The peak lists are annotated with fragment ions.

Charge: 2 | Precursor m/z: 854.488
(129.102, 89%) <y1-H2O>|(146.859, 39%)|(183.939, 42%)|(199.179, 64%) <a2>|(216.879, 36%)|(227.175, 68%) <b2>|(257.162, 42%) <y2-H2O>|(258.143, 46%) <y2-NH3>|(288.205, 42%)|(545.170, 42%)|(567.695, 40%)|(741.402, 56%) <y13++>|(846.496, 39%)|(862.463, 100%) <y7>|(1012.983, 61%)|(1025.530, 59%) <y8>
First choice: LLLGTGKYPTFEIQK
Confidence: 60%
Could also be: n/a
Observed mass: 1706.961 Da

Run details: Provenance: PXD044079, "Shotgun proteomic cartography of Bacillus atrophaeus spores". In terms of species, the sample is from Bacillus atrophaeus ATCC 9372. Conditions of this sample: strain: ATCC 9372; material: spores; extract: SDS-PAGE single band, trypsin digest. Proteolysis was carried out with trypsin. Instrument = Q Exactive HF.